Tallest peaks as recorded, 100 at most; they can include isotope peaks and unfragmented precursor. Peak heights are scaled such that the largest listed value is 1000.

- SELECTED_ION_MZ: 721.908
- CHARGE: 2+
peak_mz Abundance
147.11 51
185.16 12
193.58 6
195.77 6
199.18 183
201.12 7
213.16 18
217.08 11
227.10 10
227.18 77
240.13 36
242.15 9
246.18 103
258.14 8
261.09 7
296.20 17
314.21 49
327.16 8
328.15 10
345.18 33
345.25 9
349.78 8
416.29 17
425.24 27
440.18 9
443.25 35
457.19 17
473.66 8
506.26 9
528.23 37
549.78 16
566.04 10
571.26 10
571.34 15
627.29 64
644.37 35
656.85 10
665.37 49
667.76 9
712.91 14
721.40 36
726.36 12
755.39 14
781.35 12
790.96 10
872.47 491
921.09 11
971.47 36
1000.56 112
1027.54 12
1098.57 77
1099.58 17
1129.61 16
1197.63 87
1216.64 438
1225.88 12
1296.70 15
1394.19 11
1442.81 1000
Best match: LISEKPETEAVVK, 99%
Modified residues: none
Formula: C64H111N15O22
Share of listed intensity explained: 88%
Backbone bonds with an ion: 9 of 12
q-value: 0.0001
Protein: Spectrin beta chain, non-erythrocytic 1 (SPTBN1, Q01082)
Position in protein: 1340-1352
Neutral mass: 1441.801 Da
Termini: one end was not made by the enzyme
Stretches of unproven order: P6-E9
Fragment assignments: 147.11 -> y1, 199.18 -> a2, 201.12 -> internal IS, 217.08 -> internal SE, 227.10 -> internal PE, 227.18 -> b2, 240.13 -> internal EK-H2O, 246.18 -> y2, 258.14 -> internal EK, 296.20 -> b3-H2O, 314.21 -> b3, 327.16 -> internal SEK-H2O, 328.15 -> internal PET, 345.18 -> internal SEK, 345.25 -> y3, 416.29 -> y4, 425.24 -> b4-H2O, 443.25 -> b4, 457.19 -> internal PETE, 528.23 -> internal PETEA, 549.78 -> b10++, 571.34 -> b5, 656.85 -> y12-NH3++, 665.37 -> y12++, 872.47 -> y8, 1000.56 -> y9, 1027.54 -> b9, 1098.57 -> b10, 1129.61 -> y10, 1197.63 -> b11, 1216.64 -> y11, 1296.70 -> b12, 1442.81 -> p

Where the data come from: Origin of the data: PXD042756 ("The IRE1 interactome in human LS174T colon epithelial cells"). The sample derives from Homo sapiens. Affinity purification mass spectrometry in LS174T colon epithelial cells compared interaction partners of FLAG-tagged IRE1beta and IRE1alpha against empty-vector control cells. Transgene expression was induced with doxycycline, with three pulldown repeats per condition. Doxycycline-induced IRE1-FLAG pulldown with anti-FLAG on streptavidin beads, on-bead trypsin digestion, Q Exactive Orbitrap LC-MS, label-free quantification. The sample: strain: LS174T; material: colon epithelial cell line. Protease for the digest: trypsin. Instrument = Q Exactive. Peaks come from MaxQuant's processed lists, in which most multiply charged fragments are given as 1+.